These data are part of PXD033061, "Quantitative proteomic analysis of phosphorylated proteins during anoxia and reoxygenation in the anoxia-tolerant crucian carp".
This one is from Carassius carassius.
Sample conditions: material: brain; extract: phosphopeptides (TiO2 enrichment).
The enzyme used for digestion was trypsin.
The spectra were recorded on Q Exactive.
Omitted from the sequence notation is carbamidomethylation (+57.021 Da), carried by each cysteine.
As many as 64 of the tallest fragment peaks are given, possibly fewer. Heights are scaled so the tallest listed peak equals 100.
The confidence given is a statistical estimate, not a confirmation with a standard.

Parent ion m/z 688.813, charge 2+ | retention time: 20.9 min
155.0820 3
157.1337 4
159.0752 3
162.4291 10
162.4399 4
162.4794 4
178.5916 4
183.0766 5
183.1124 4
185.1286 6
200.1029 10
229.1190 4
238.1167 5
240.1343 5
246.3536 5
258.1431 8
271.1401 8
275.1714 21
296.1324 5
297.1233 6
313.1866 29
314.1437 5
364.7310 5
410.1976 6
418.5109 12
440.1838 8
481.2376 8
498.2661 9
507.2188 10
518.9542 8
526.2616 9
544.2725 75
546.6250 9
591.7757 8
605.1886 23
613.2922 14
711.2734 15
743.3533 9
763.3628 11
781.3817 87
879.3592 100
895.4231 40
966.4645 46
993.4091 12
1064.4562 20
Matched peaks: 275.1714 y2 +QK, 544.2725 y5 +PGD, 711.2734 y6 +S[+79.9663], 879.3592 y8 +PA, 440.1838 y8 2+, 993.4091 y9 +N, 185.1286 b2 +LA, 313.1866 b3 +Q, 498.2661 b5 +AN, 258.1431 y2-NH3, 526.2616 y5-H2O, 613.2922 y6-H3PO4, 781.3817 y8-H3PO4, 895.4231 y9-H3PO4, 966.4645 y10-H3PO4, 481.2376 b5-NH3, 157.1337 a2, 155.0820 int(PG), 200.1029 int(AQ), 271.1401 int(AQA), 314.1437 int(QAN)
Call: LAQANPAS[+79.9663]PGDQK
ID confidence: 0.99
Modified residues: phosphorylation on S8
Formula: C54H90N17O23P
Explained intensity: 74%
Bond coverage: 7 of 12
Source protein: Syntaxin-binding protein 6-like isoform X1 (LOC113063002, A0A6P6LYK8)
Residues: 139-151
Stretches of unproven order: L1-A2, P6-A7, P9-D11, Q12-K13